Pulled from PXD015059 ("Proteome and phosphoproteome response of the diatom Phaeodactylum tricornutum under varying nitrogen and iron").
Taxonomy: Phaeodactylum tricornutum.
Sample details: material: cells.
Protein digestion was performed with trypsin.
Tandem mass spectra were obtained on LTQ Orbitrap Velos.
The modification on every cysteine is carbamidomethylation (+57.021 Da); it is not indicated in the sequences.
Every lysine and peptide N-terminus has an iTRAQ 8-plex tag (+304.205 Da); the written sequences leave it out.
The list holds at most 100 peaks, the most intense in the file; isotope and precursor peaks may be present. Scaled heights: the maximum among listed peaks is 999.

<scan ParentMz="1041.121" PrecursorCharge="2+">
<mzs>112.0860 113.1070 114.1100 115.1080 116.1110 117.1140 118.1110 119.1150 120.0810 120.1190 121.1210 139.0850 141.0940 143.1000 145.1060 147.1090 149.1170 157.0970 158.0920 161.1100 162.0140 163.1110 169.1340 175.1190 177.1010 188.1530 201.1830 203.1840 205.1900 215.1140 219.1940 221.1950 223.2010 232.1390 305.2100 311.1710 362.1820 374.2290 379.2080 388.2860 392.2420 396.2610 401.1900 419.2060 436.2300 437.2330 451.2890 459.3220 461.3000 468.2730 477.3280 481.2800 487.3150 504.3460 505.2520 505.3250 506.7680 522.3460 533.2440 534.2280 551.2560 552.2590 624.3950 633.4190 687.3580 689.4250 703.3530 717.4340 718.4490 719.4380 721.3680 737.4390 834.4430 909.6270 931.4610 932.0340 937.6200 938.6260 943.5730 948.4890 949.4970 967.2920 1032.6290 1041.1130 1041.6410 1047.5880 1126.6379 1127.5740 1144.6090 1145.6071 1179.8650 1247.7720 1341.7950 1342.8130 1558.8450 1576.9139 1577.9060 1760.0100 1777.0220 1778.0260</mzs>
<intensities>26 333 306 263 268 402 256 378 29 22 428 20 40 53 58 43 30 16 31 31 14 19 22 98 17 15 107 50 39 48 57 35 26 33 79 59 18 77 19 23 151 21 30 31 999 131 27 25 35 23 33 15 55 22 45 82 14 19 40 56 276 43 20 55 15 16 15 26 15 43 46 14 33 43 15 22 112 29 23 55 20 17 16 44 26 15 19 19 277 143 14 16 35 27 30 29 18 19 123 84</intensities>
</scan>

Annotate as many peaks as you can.
112.0860 imm. R-NH3 | 113.1070 reporter ion | 114.1100 reporter ion | 115.1080 reporter ion | 116.1110 reporter ion | 117.1140 reporter ion | 118.1110 reporter ion | 119.1150 reporter ion | 120.1190 reporter ion | 121.1210 reporter ion | 158.0920 y1-NH3 | 175.1190 y1 | 215.1140 y2-NH3 | 232.1390 y2 | 305.2100 intact tag | 311.1710 internal PVN | 362.1820 y3-NH3 | 379.2080 y3 | 392.2420 b1 | 419.2060 y4-NH3 | 436.2300 y4 | 437.2330 y4 isotope | 477.3280 a2 | 487.3150 b2-H2O | 505.3250 b2 | 534.2280 y5-NH3 | 551.2560 y5 | 552.2590 y5 isotope | 721.3680 y7 | 834.4430 y8 | 909.6270 a3 | 931.4610 y9-NH3 | 937.6200 b3 | 938.6260 b3 isotope | 948.4890 y9 | 949.4970 y9 isotope | 1041.1130 parent++ | 1127.5740 y11-NH3 | 1144.6090 y11 | 1145.6071 y11 isotope | 1247.7720 b6 | 1576.9139 y12 | 1577.9060 y12 isotope

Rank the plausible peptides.
SLKPVNIGIN(+0.98)GFGR, probability 0.99

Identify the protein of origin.
Triosephosphate isomerase/glyceraldehyde-3-phosphate dehydrogenase (TPI-GapC3, Q9LE93), residues 278 to 291.

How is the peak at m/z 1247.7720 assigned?
The peak at m/z 1247.7720 is the ion b6, which here means the first 6 residues (SLKPVN), charge 1+.

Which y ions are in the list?
y1, y2, y3, y4, y5, y7, y8, y9, y11 and y12.

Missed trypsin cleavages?
None were missed.